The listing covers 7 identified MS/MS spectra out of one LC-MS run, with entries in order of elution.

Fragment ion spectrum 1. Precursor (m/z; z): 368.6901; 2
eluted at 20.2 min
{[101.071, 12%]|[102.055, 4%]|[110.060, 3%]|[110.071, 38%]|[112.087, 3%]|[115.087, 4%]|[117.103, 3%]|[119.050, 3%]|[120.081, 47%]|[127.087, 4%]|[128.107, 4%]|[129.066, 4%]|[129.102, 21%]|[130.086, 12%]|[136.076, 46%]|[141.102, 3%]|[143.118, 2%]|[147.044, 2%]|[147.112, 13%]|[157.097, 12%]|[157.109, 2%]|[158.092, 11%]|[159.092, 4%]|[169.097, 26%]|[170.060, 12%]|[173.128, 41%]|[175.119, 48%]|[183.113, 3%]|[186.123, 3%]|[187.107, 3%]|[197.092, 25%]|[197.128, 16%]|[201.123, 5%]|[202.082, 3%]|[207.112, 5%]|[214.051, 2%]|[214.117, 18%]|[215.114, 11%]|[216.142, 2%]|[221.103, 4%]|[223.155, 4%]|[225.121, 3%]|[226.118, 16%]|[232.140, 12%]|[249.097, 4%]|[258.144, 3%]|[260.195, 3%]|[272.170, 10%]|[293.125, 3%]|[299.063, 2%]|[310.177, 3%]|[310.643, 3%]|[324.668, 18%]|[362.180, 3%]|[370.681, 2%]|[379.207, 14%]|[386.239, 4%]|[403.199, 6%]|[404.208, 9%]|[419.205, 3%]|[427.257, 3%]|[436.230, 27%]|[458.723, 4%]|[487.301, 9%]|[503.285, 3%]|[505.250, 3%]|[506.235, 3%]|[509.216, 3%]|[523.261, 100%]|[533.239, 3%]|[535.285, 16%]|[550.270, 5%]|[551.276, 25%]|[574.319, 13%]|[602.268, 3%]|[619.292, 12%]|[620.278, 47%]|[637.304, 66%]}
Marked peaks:
ion	m/z
y1 +R	175.12
y2 +G	232.14
y3 +F	379.21
y4 +G	436.23
y5 +S	523.26
y6 +N	637.30
b2 +VN	214.12
y1-18	157.11
y1-17	158.09
y2-17	215.11
y3-17	362.18
y4-17	419.21
y5-17	506.24
y6-18	619.29
y6-17	620.28
y6-17(2+)	310.64
b2-17	197.09
a2	186.12
NS internal	202.08
imm. R-17	112.09
imm. F	120.08
Likeliest peptide: VNSGFGR
Estimated probability: 99%
Modifications: none | Formula: C31H49N11O10 | Matched intensity: 48% | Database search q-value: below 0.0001 | Measured neutral mass: 735.366 Da

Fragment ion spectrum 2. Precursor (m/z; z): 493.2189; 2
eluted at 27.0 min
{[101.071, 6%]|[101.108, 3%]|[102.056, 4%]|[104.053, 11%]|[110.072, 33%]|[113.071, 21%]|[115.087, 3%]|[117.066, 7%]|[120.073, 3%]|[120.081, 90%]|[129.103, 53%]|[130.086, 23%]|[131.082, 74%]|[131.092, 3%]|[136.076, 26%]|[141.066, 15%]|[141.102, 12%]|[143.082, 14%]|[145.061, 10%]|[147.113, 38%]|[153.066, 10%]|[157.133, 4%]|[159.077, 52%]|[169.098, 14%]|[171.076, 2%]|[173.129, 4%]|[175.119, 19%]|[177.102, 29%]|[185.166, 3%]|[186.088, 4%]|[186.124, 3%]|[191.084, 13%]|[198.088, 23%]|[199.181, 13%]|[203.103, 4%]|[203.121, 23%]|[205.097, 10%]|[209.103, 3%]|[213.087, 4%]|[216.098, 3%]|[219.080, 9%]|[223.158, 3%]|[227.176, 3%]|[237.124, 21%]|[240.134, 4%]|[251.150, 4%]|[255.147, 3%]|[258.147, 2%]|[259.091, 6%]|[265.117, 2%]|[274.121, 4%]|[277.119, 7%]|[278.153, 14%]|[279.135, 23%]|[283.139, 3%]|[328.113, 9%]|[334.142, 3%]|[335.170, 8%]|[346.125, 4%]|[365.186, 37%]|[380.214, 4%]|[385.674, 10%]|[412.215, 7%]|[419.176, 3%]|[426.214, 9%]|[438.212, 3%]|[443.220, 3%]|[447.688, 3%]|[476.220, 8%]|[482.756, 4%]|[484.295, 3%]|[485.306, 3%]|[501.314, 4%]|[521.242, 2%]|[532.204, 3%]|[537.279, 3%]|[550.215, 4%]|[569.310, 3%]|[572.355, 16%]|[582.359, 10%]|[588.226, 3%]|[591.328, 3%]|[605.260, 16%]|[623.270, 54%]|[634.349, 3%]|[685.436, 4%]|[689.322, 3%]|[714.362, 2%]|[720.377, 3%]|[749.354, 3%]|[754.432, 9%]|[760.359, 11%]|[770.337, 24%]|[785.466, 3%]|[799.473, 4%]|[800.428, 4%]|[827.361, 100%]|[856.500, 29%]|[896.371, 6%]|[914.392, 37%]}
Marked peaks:
ion	m/z
y1 +K	147.11
y2 +M	278.15
y3 +S	365.19
y5 +EE	623.27
y6 +F	770.34
y6(2+)	385.67
y7 +G	827.36
y8 +S	914.39
b2 +AS	159.08
b3 +G	216.10
y1-18	129.10
y1-17	130.09
y4-18	476.22
y5-18	605.26
b2-18	141.07
b3-18	198.09
a2	131.08
SG-28 internal	117.07
SG internal	145.06
GF-28 internal	177.10
SM-28 internal	191.08
GF internal	205.10
SM internal	219.08
EE internal	259.09
FE internal	277.12
EES-18 internal	328.11
GFE internal	334.14
EES internal	346.13
imm. K	101.11
imm. E	102.06
imm. M	104.05
imm. F	120.08
y1-17 M+1	131.09
Likeliest peptide: ASGFEESMK
Estimated probability: 99%
Modifications: none | Formula: C41H64N10O16S | Matched intensity: 62% | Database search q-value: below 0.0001 | Measured neutral mass: 984.423 Da

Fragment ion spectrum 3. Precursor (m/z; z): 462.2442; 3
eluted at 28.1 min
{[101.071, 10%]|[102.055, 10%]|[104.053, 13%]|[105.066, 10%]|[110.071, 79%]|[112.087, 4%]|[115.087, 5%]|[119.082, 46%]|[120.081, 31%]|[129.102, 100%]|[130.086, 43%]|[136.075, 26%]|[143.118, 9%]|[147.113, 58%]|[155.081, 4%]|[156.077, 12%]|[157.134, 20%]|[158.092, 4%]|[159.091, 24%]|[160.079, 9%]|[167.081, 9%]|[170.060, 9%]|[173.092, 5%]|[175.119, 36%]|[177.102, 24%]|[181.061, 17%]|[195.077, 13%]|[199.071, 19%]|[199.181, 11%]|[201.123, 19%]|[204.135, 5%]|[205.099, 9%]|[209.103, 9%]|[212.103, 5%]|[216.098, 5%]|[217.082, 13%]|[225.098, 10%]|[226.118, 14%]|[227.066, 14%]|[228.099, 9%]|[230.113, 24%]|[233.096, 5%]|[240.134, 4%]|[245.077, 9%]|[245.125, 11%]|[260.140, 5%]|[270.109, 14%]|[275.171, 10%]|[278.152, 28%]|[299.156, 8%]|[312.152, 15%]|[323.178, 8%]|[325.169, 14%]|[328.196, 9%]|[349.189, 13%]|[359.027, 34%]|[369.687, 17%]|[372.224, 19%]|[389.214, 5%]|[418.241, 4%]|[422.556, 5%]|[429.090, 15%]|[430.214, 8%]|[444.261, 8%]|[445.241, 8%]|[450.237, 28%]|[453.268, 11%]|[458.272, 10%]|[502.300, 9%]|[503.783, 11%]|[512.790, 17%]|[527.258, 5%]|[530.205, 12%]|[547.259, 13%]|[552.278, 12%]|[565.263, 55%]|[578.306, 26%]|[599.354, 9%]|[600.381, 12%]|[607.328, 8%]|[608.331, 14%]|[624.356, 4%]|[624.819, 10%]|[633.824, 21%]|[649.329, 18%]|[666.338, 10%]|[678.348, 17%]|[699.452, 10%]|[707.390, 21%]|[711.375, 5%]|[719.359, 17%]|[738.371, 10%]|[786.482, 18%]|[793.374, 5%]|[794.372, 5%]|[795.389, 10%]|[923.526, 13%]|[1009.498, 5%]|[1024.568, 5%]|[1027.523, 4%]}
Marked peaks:
ion	m/z
y1 +K	147.11
y5	624.36
y7 +WI	923.53
y8 +T	1024.57
y8(2+)	512.79
y9(2+) +M	578.31
b2 +TQ	230.11
y1-18	129.10
y1-17	130.09
y3-18(2+)	177.10
y4-17(2+)	226.12
y5-17	607.33
y8-18(2+)	503.78
y10-17(2+)	633.82
b2-18	212.10
imm. Q	101.07
imm. M	104.05
imm. H	110.07
imm. R-17	112.09
imm. W	159.09
Likeliest peptide: TQMTWIRPSHK
Estimated probability: 99%
Modifications: none | Formula: C61H97N19O16S | Matched intensity: 33% | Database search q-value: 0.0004 | Measured neutral mass: 1383.711 Da

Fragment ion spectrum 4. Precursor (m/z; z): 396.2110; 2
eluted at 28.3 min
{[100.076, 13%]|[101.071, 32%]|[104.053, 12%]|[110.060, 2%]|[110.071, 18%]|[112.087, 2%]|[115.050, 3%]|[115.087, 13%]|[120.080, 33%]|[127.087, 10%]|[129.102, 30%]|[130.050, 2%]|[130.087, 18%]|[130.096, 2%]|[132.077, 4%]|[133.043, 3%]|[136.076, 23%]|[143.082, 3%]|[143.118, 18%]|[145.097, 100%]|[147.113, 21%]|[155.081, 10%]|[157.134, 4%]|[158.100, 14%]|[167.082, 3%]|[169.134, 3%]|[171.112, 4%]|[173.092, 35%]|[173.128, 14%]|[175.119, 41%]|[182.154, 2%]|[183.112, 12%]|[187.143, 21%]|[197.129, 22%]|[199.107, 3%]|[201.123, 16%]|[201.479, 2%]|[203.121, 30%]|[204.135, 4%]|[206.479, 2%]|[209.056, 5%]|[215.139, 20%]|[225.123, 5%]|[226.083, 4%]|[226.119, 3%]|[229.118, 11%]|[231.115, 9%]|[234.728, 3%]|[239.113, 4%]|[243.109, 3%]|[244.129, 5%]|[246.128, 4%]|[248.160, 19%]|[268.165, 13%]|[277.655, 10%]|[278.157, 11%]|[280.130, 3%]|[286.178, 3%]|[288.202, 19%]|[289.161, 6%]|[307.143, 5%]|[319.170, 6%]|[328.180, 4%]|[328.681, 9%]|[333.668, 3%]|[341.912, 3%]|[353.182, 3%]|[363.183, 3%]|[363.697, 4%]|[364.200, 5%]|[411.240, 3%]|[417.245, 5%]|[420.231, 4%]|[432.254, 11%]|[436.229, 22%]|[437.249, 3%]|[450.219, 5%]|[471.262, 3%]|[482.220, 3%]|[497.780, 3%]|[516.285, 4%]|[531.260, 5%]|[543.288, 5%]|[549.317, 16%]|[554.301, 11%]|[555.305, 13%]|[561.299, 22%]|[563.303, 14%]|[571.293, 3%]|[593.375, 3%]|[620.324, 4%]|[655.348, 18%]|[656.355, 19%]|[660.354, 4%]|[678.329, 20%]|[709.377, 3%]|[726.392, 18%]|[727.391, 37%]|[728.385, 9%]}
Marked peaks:
ion	m/z
y1 +K	147.11
y2 +T	248.16
y3 +D	363.18
y4 +S	450.22
y5 +L	563.30
y6 +D	678.33
b2 +LD	229.12
y1-18	129.10
y1-17	130.09
a2	201.12
Likeliest peptide: LDLSDTK
Estimated probability: 90%
Modifications: none | Formula: C33H58N8O14 | Matched intensity: 14% | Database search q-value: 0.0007 | Measured neutral mass: 790.407 Da

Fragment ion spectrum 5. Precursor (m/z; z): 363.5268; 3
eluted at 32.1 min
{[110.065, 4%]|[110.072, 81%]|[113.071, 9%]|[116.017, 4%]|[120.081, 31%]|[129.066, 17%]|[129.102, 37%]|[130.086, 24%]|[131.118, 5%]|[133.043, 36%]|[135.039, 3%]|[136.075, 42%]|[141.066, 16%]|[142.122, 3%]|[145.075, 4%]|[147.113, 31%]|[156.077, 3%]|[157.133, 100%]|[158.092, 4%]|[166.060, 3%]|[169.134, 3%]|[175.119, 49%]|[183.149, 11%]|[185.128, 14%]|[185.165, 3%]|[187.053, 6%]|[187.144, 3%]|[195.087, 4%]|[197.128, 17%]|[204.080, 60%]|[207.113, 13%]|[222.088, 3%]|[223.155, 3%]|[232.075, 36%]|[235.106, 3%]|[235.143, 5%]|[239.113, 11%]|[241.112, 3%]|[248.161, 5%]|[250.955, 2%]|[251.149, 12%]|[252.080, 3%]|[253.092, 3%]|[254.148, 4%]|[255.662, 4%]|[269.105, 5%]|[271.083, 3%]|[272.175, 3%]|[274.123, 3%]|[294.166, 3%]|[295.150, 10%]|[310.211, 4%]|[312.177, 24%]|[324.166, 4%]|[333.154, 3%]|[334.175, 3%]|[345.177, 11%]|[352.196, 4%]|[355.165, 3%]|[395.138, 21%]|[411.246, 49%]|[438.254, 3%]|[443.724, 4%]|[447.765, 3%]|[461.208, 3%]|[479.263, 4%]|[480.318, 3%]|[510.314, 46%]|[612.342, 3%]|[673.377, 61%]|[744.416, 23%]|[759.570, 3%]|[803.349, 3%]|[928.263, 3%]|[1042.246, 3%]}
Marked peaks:
ion	m/z
y1 +R	175.12
y2 +H	312.18
y3 +V	411.25
y4 +V	510.31
y4(2+)	255.66
y5 +Y	673.38
y6 +A	744.42
b2 +AL	185.13
y1-17	158.09
y2-18	294.17
y2-17	295.15
a2	157.13
C(cam)A-28 internal	204.08
AY-28 internal	207.11
C(cam)A internal	232.08
AY internal	235.11
LC(cam) internal	274.12
AYV internal	334.18
C(cam)AY internal	395.14
imm. H	110.07
imm. C(cam)	133.04
imm. Y	136.08
Likeliest peptide: ALC(cam)AYVVHR
Estimated probability: 99%
Modifications: carbamidomethylation on C3 | Formula: C48H77N15O12S | Matched intensity: 65% | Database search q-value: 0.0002 | Measured neutral mass: 1087.559 Da

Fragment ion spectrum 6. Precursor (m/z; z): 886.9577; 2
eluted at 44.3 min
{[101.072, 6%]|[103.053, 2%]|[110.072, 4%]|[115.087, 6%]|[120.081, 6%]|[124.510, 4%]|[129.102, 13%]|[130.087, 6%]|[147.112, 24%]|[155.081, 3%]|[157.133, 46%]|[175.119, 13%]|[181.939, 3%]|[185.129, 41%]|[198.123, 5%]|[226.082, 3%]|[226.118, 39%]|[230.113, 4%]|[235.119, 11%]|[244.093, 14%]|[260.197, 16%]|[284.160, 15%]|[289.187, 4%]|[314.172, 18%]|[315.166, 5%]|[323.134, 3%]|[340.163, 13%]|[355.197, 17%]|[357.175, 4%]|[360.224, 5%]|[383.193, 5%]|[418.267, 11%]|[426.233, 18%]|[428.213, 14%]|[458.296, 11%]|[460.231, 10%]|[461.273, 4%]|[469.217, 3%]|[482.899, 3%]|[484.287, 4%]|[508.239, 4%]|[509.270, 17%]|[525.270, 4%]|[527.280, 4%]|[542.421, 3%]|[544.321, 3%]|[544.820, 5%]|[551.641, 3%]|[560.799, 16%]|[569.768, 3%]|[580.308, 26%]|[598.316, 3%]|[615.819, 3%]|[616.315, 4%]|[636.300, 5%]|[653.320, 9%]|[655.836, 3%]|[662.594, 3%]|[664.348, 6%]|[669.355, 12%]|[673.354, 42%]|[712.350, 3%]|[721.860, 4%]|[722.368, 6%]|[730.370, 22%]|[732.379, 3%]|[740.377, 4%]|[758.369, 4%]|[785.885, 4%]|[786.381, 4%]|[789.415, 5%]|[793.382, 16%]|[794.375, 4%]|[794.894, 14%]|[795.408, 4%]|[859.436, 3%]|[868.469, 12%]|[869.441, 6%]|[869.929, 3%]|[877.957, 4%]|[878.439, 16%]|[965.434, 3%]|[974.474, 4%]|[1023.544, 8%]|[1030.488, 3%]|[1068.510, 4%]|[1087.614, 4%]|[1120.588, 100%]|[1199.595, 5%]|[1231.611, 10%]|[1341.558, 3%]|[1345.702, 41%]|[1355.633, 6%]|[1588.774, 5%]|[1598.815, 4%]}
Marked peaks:
ion	m/z
y1 +K	147.11
y2 +L	260.20
y4 +GT	418.27
y7 +GWQ	789.42
y9 +HP	1023.54
y10 +P	1120.59
y10(2+)	560.80
y12 +PQ	1345.70
y12(2+)	673.35
y13(2+) +N	730.37
y14 +E	1588.77
y14(2+)	794.89
b2 +AL	185.13
b3 +E	314.17
b4 +N	428.21
b5 +P	525.27
b6 +Q	653.32
b12	1355.63
y1-18	129.10
y1-17	130.09
y8-18	868.47
y11-17	1231.61
y11-18(2+)	615.82
y11-17(2+)	616.32
y12-18(2+)	664.35
y13-17(2+)	721.86
y14-18(2+)	785.89
y14-17(2+)	786.38
b5-17	508.24
b6-17	636.30
b7-18	732.38
b8-18	869.44
a2	157.13
precursor-18(2+)	877.96
precursor-17(2+)	878.44
PG internal	155.08
PQ-28 internal	198.12
EN-18 internal	226.08
PQ internal	226.12
PH internal	235.12
EN internal	244.09
NPQ internal	340.16
LEN internal	357.18
PQPH internal	460.23
PGWQ internal	469.22
imm. Q	101.07
imm. H	110.07
y13-17(2+) M+1	722.37
Likeliest peptide: ALENPQPHPGWQGTLK
Estimated probability: 99%
Modifications: none | Formula: C80H121N23O23 | Matched intensity: 70% | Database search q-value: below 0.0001 | Measured neutral mass: 1771.901 Da

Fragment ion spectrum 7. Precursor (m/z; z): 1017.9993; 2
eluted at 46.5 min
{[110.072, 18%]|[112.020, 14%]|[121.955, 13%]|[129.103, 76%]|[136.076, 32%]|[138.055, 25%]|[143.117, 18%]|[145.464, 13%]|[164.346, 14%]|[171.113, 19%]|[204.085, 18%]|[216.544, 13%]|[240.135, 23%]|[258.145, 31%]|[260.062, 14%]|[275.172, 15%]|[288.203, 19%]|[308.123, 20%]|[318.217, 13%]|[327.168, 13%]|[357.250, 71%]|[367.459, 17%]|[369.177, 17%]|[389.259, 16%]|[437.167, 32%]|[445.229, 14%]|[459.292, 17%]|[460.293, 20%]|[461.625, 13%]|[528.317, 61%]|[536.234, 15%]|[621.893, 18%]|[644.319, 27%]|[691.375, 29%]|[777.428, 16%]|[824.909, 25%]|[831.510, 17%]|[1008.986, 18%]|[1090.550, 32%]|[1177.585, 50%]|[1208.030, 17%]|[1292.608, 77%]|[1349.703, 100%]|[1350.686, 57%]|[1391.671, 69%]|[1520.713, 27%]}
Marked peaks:
ion	m/z
y3 +PIK	357.25
y5 +GN	528.32
y6 +Y	691.38
y10	1090.55
y11 +S	1177.59
y12 +D	1292.61
y13 +V	1391.67
y14 +E	1520.71
y15(2+) +K	824.91
b2 +AV	171.11
b3 +S	258.15
b6 +EKE	644.32
y1-18	129.10
b3-18	240.14
b4-18	369.18
a2	143.12
precursor-18(2+)	1008.99
imm. Y	136.08
Likeliest peptide: AVSEKEVDSGNDIYGNPIK
Estimated probability: 99%
Modifications: none | Formula: C87H139N23O33 | Matched intensity: 54% | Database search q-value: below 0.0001 | Measured neutral mass: 2033.984 Da

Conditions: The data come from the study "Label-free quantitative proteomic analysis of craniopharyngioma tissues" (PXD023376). The sample was obtained from Homo sapiens. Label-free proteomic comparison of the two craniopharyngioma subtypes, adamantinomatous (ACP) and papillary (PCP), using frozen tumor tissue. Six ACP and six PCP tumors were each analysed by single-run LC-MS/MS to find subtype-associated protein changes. Frozen tumor tissue digested with trypsin; label-free nanoLC-MS/MS on Ultimate 3000 RSLC with EASY-Spray C18 50 cm column coupled to Q Exactive Plus, data-dependent top-15 HCD acquisition. Sample details: material: tumor tissue; clinical group: adamantinomatous craniopharyngioma. The protein sample was treated with trypsin for digestion. Instrument used: Q Exactive Plus. Fragmentation used: HCD.